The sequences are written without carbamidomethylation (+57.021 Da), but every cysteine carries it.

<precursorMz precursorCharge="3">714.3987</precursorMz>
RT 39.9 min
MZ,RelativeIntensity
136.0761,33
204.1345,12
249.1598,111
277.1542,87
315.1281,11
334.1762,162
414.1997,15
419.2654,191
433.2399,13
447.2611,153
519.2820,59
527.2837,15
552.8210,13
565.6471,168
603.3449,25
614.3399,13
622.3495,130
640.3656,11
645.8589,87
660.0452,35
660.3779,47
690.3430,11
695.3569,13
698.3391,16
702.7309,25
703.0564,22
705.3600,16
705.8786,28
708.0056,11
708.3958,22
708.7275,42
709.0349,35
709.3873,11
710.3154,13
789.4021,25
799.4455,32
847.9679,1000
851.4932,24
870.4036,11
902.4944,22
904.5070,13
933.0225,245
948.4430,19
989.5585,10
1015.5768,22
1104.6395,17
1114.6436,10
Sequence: YLGLPGLHPRPPPAAMALNR (confidence 0.90)
Modified residues: none | Monoisotopic mass: 2140.1728 Da | Mass error: +0.7 ppm | Intensity explained: 82% | Bond coverage: 7 of 19 | Observed mass: 2140.174 Da | Order not shown by the fragments: G6-H8, P9-R10, P11-R20
Fragment ions: y16++ (847.97) | y18++ (933.02) | a4+ (419.27) | b3+ (334.18) | b4+ (447.26) | y18+++ (622.35) | a2+ (249.16) | y12++ (645.86) | b2+ (277.15) | y10++ (519.28) | y19+++ isotope (660.38) | parent-NH3+++ (708.73) | y19+++ (660.05) | imm. Y (136.08) | y15++ (799.45) | y13-NH3++ (705.88) | y17+++ (603.34) | parent-H2O+++ (708.40) | b10+ (1104.64) | y17++ (904.51) | b10++ (552.82) | y19++ (989.56)

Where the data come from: Experimental condition: run type: standard. The experiment used HCD for fragmentation. Sample: chemically synthesised peptides.